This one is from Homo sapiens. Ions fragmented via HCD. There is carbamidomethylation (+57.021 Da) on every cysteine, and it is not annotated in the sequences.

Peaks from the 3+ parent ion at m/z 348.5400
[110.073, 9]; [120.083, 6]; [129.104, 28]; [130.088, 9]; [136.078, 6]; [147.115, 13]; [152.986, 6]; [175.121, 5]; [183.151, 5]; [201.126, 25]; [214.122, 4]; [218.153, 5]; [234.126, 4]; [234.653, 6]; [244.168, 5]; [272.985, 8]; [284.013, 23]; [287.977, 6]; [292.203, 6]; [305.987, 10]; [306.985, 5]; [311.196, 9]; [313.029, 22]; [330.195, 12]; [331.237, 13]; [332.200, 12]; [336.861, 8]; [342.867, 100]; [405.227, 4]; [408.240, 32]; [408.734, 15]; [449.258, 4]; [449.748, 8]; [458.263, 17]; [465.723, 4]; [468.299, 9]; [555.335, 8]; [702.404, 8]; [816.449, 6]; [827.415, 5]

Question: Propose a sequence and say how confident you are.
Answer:
1. KVNFSHLAK [very high]

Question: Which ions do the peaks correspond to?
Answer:
y1 147.115
y2 218.153
y3 331.237
y4 468.299
y4++ 234.653
y5 555.335
y6 702.404
y7 816.449
y8++ 458.263
b8++ 449.258
y1-H2O 129.104
y1-NH3 130.088
y2-NH3 201.126
y8-NH3++ 449.748
b7-NH3++ 405.227
precursor-NH3+++ 342.867
int(VN) 214.122
imm H 110.073
imm F 120.083

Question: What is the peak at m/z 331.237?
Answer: Peak m/z 331.237 -> y3: the last 3 residues (LAK), charge 1+.

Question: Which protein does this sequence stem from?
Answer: Inhibitor of nuclear factor kappa-B kinase subunit epsilon (IKBKE, Q14164), residues 578 to 586.